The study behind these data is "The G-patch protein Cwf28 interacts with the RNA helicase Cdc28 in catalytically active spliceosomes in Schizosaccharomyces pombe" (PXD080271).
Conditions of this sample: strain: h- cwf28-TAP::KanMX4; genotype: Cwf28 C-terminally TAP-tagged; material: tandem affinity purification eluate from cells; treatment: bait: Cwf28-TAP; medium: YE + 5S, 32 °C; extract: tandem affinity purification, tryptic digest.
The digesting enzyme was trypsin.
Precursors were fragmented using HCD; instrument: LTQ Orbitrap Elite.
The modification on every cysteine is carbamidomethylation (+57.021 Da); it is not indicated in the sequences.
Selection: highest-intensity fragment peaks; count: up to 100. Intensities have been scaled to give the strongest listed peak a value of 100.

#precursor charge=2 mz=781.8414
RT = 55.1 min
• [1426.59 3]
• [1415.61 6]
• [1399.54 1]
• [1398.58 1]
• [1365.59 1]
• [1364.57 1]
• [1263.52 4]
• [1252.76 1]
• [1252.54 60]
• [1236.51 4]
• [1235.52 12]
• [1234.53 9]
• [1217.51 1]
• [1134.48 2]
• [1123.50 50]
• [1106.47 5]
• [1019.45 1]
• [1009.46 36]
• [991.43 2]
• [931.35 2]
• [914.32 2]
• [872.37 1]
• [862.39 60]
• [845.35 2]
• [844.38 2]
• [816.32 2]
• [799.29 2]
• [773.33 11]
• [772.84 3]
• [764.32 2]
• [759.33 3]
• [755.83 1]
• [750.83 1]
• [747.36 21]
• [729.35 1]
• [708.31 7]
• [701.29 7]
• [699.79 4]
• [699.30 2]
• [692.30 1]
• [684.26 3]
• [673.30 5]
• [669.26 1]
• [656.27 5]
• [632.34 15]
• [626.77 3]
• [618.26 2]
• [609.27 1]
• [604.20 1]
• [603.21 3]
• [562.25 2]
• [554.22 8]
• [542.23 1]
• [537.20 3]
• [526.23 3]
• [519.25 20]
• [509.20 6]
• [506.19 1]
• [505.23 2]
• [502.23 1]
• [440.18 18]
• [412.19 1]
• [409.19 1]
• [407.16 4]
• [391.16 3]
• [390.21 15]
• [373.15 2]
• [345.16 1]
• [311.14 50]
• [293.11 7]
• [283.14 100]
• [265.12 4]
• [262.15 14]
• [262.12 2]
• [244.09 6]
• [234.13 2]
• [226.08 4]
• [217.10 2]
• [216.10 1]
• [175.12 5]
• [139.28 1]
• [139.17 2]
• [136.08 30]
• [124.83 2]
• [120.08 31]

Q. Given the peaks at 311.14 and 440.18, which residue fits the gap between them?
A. Between the peaks lies a gap of 129.04, matching glutamate (E), for which the residue mass is 129.04.

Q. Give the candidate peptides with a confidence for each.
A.
  FYENFDDLEQSR 99%

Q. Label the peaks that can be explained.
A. 120.08 = imm(F), 136.08 = imm(Y), 175.12 = y1, 216.10 = internal-QS, 226.08 = internal-EN-H2O, 234.13 = internal-NF-CO, 244.09 = internal-EN, 262.12 = internal-NF, 262.15 = y2, 265.12 = internal-YE-CO, 283.14 = a2, 293.11 = internal-YE, 311.14 = b2, 373.15 = internal-ENF-H2O, 390.21 = y3, 391.16 = internal-ENF, 407.16 = internal-YEN, 412.19 = a3, 440.18 = b3, 502.23 = y4-NH3, 505.23 = y8^2, 506.19 = internal-ENFD, 519.25 = y4, 526.23 = a4, 537.20 = b4-NH3, 554.22 = b4, 562.25 = y9^2, 618.26 = y10-NH3^2, 626.77 = y10^2, 632.34 = y5, 673.30 = a5, 684.26 = b5-NH3, 699.30 = y11-H2O^2, 699.79 = y11-NH3^2, 701.29 = b5, 708.31 = y11^2, 729.35 = y6-H2O, 747.36 = y6, 772.84 = precursor-H2O^2, 773.33 = precursor-NH3^2, 799.29 = b6-NH3, 816.32 = b6, 844.38 = y7-H2O, 862.39 = y7, 914.32 = b7-NH3, 931.35 = b7, 1009.46 = y8, 1106.47 = y9-NH3, 1123.50 = y9, 1234.53 = y10-H2O, 1235.52 = y10-NH3, 1252.54 = y10, 1398.58 = y11-NH3, 1415.61 = y11